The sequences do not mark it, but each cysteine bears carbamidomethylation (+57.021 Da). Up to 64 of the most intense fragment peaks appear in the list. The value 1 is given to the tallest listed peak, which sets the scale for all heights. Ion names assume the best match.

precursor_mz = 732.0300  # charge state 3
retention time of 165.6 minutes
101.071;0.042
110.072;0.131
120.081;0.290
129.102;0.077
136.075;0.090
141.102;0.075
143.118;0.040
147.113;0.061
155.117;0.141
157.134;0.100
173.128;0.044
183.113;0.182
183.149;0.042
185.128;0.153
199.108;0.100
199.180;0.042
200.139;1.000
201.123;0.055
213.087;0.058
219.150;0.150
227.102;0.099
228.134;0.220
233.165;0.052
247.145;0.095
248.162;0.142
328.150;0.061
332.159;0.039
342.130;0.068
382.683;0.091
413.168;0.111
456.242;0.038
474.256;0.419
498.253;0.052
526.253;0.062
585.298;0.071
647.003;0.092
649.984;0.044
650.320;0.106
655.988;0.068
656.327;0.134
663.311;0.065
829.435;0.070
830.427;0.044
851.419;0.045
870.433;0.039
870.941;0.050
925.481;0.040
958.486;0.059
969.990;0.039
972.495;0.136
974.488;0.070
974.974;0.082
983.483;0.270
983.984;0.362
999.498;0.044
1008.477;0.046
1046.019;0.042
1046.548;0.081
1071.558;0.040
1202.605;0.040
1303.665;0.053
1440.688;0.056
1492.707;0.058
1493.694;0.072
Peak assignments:
y1 +K: 147.113
y2 +T: 248.162
y4 +PE: 474.256
y7 +NLQ: 829.435
y8 +E: 958.486
y9 +I: 1071.558
y10 +M: 1202.605
y11 +T: 1303.665
y15^2: 870.433
y17^2 +PE: 983.483
y17^3: 655.988
b2 +NL: 228.134
y1-H2O: 129.102
y4-H2O: 456.242
y5-NH3: 585.298
y17-H2O^2: 974.488
y17-NH3^2: 974.974
b15-H2O^2: 851.419
a2: 200.139
internal AI-CO: 157.134
internal AI: 185.128
internal PE-CO: 199.108
internal PE: 227.102
internal PET: 328.150
internal PED: 342.130
internal PEDA: 413.168
internal PEDAI: 526.253
internal PEDAIH: 663.311
immonium Q: 101.071
immonium H: 110.072
y17^3 M+1: 656.327
y15^2 M+1: 870.941
y17^2 M+1: 983.984
Peptide call: NLPEDAIHTMIENLQPETK isolated at M+1
Match confidence: 0.90
Formula: C94H153N25O33S
Monoisotopic mass: 2192.0783 Da
Explained intensity: 64%
Backbone bonds with an ion: 10 of 18
Protein's organism: Homo sapiens
Order taken from the database: N1-L2, P3-E4, D5-H8, N13-Q15, P16-E17

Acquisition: Origin (species): Homo sapiens. Conditions of this sample: material: prostate tissue, formalin-fixed paraffin-embedded; method: Super-SILAC spike-in standard, SAX fractionation, Q Exactive; extract: whole cell protein extract, FASP digest. The digestion used trypsin. The fragments were produced by HCD.